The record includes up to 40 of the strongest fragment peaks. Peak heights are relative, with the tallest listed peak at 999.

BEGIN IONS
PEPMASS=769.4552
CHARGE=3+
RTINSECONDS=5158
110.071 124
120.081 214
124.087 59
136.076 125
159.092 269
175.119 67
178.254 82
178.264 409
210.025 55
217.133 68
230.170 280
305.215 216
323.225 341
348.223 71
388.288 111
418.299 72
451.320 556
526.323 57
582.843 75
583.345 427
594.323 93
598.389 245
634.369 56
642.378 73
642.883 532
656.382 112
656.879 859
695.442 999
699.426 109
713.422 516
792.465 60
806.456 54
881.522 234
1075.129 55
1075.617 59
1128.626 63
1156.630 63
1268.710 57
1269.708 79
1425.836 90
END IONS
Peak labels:
mz,ion
451.32,y1
598.39,y2
695.44,y3
348.22,y3(2+)
881.52,y4
526.32,b4(2+)
583.35,b5(2+)
656.88,b6(2+)
1425.84,b7
713.42,b7(2+)
806.46,b8(2+)
120.08,immonium F
159.09,immonium W
305.22,cleaved tag
Best hit: (+304.21)-K(+304.21)EANNFLWPFK(+304.21) (confidence 99%)
Mods: a TMTpro tag on the N-terminus, a TMTpro tag on K1 and a TMTpro tag on K11
Formula: C92[13C]21H171N19[15N]6O25
Precursor mass error: +1.4 ppm
Intensity explained: 59%
Cleavages seen: 7 of 10
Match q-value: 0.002

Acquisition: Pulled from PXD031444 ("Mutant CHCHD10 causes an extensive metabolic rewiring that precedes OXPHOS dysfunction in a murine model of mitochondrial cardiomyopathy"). The specimen is from Mus musculus. enzyme=trypsin. The spectra come from Orbitrap Fusion Lumos, and fragmentation was by HCD.